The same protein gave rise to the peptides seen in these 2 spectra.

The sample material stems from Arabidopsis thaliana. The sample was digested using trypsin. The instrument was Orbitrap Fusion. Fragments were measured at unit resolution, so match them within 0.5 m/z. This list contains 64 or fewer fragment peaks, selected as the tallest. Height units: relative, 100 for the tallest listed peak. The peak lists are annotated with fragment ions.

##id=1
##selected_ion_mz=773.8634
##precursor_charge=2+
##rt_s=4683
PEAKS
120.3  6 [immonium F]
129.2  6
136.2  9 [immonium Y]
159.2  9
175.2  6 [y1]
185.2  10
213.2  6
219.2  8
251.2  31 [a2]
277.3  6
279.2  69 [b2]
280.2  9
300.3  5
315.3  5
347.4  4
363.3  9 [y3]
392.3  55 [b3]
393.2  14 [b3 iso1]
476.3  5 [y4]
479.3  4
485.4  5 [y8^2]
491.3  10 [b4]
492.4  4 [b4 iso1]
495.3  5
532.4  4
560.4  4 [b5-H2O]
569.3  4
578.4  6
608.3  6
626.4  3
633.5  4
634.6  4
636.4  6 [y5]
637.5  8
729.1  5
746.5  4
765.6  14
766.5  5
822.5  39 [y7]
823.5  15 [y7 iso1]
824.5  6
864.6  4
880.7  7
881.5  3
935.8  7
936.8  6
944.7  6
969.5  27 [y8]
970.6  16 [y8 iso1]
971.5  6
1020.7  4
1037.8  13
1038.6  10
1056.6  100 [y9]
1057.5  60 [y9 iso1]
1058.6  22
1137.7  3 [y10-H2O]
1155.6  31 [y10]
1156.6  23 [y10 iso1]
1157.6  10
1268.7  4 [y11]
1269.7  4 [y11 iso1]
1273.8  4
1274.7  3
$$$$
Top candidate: DYLVSFGEC[Carbamidomethyl]LSTR (prob. 0.99)

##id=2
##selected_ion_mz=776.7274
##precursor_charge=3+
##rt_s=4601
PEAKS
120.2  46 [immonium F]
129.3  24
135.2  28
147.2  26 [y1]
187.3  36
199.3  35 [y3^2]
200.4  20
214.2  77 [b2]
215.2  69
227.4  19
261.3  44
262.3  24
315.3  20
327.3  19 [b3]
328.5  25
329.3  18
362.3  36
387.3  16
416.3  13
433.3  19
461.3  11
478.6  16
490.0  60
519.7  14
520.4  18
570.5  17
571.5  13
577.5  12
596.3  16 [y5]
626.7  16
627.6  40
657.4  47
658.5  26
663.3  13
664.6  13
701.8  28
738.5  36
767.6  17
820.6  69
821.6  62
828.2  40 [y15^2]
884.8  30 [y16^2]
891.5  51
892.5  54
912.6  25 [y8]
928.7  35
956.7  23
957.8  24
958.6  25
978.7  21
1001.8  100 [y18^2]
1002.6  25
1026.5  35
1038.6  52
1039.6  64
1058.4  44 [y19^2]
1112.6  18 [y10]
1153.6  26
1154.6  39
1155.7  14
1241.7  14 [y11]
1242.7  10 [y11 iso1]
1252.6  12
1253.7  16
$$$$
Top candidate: VNISFIVNEAEAEGC[Carbamidomethyl]VQALHK (prob. 0.99)

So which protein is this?
Aspartokinase 1, chloroplastic (AK1, Q9LYU8).

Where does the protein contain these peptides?
DYLVSFGECLSTR (200-212), VNISFIVNEAEAEGCVQALHK (519-539).

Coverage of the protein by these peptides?
That is 34 of 569 residues, so 6%.